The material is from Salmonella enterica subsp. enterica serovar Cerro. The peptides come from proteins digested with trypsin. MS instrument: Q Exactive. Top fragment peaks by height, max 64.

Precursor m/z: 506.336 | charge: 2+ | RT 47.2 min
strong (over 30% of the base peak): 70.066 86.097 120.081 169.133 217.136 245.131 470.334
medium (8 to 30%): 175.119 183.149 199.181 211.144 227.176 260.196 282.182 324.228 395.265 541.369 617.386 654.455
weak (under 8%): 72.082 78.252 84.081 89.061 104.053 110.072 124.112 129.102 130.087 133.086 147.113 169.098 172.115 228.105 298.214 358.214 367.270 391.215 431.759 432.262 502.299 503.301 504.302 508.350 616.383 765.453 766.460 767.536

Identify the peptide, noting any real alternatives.
1. LMLLAPIIK: high

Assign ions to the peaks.
217.136 → a_2
86.097 → imm(L/I)
245.131 → b_2
70.066 → imm(P)
470.334 → y_4
541.369 → y_5
260.196 → y_2
211.144 → internal PI
654.455 → y_6
395.265 → internal LLAP
324.228 → internal PII
199.181 → internal LL-CO
227.176 → internal LL
282.182 → internal LAP
183.149 → internal PI-CO
358.214 → b_3
104.053 → imm(M)
129.102 → y_1-H2O
147.113 → y_1
767.536 → y_7
84.081 → imm(K-NH3)
298.214 → internal LLA
169.098 → internal AP
130.087 → y_1-NH3

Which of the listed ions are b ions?
b2 and b3.